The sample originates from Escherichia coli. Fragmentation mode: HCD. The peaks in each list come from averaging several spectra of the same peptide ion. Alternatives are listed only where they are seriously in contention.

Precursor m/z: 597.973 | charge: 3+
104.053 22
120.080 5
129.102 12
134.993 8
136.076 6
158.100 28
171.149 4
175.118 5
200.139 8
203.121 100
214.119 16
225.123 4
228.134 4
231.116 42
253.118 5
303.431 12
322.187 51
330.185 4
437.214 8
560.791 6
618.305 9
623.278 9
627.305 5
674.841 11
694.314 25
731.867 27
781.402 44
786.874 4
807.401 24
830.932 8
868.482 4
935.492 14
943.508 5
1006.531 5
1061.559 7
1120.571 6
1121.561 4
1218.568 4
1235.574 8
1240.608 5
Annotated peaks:
- a2, 203.121
- y2, 322.187
- y14 2+, 781.402
- b2, 231.116
- y13 2+, 731.867
- y6, 694.314
- y7, 807.401
- M immonium, 104.053
- internal-VN, 214.119
- y8, 935.492
- y12 2+, 674.841
- y5, 623.278
- y11 2+, 618.305
- y3, 437.214
- y15 2+, 830.932
- internal-AK, 200.139
- y10 2+, 560.791
- y10, 1120.571
- y9, 1006.531
- y1, 175.118
- F immonium, 120.080
- y10 13C, 1121.561
- b3, 330.185
- y11-NH3, 1218.568
- internal-NI, 228.134
Best candidate: MVVNIDNAKLAADDFR
Confidence in the match: 99%
Share of listed intensity explained: 80%
Order not fixed by the main ion series: A12-D13